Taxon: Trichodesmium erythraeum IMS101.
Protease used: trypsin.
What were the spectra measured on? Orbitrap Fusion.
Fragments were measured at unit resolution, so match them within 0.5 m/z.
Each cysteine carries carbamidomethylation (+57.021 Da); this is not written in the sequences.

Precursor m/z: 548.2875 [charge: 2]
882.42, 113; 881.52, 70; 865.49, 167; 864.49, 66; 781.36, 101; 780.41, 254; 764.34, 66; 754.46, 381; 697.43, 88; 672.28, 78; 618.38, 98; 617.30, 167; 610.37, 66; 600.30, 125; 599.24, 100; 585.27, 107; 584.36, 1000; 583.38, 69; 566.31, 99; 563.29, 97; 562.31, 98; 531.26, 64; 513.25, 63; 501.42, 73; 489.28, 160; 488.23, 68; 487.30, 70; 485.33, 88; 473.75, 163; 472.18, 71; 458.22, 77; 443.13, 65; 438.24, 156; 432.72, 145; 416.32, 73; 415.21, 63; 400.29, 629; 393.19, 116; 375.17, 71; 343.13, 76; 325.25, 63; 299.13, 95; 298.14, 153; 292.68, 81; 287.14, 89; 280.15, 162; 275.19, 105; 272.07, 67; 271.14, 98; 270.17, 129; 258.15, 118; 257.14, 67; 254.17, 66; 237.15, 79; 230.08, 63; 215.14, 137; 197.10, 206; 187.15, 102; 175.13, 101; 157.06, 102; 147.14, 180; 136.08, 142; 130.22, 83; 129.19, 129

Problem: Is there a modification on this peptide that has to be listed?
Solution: Yes, list acetylation on the N-terminus.

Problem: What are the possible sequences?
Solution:
1) [Acetyl]-ATTYQTLQK (99%)

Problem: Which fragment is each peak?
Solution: immonium Y at 136.08; y1 at 147.14; a2 at 187.15; b2-H2O at 197.10; b2 at 215.14; y2-H2O at 257.14; y2-NH3 at 258.15; y2 at 275.19; b3-H2O at 298.14; y4 at 489.28; y5-NH3 at 600.30; y5 at 617.30; y6 at 780.41; y6 isotope at 781.36; y7-NH3 at 864.49; y7 at 881.52

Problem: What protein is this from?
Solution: Fungal lipase-type domain-containing protein (Tery_3825, Q10Y05), residues 2 to 10.

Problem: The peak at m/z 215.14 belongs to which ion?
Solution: What appears at m/z 215.14 is b2, namely the first 2 residues (AT), charge 1+.

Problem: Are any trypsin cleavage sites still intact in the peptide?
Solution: No missed cleavages.